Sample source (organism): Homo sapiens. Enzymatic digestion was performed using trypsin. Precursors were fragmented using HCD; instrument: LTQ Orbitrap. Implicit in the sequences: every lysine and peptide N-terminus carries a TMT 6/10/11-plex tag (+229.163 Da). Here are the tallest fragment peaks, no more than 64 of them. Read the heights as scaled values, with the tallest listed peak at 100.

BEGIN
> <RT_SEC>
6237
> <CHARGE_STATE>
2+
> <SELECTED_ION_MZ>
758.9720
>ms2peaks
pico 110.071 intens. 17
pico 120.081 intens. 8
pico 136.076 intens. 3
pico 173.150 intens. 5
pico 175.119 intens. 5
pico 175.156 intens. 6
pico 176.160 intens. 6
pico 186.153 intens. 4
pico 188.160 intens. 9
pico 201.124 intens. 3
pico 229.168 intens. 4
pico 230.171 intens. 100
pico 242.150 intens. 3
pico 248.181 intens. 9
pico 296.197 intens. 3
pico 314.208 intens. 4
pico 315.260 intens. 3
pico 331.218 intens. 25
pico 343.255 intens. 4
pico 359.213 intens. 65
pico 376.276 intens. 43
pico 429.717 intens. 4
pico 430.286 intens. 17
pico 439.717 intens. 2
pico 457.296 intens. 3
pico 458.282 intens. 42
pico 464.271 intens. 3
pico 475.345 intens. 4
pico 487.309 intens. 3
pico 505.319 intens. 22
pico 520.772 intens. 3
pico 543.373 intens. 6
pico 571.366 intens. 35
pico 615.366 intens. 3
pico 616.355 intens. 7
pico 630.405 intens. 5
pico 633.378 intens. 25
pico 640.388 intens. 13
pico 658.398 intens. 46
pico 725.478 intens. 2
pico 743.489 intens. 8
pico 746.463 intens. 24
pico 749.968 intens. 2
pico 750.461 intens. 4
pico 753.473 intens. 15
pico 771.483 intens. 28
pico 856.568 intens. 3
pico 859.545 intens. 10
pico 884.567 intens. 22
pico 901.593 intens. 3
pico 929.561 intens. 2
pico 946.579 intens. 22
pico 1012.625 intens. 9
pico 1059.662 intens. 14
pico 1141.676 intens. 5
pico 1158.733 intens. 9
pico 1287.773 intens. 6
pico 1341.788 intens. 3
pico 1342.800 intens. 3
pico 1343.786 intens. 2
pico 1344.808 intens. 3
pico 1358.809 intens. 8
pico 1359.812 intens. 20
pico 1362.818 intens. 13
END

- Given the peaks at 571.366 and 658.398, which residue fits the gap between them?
  A gap of 87.032 fits serine (S), residue mass 87.032.

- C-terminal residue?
  Lysine, symbol K.

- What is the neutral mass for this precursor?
  1515.929 Da, from (m/z − 1.00728) × 2.

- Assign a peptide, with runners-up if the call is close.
  EVLSLLQEK, 99%

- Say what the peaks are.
  230.171 (whole tag) | 359.213 (b1) | 658.398 (b4) | 376.276 (y1) | 458.282 (b2) | 571.366 (b3) | 771.483 (b5) | 331.218 (a1) | 633.378 (y3) | 746.463 (y4) | 946.579 (y6) | 505.319 (y2) | 884.567 (b6) | 430.286 (a2) | 753.473 (b5-18) | 1059.662 (y7) | 640.388 (b4-18) | 859.545 (y5) | 1012.625 (b7) | 1158.733 (y8) | 743.489 (a5) | 616.355 (y3-17) | 543.373 (a3) | 1141.676 (b8) | 630.405 (a4) | 750.461 (precursor-17^2) | 314.208 (LSL internal) | 242.150 (LQ internal) | 296.197 (LSL-18 internal) | 615.366 (y3-18) | 201.124 (LS internal) | 487.309 (y2-18) | 856.568 (a6) | 749.968 (precursor-18^2) | 929.561 (y6-17)

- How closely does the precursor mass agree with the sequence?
  m/z calculated: 758.9712. Resulting error: +1.1 ppm.

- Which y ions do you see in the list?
  y1, y2, y3, y4, y5, y6, y7 and y8.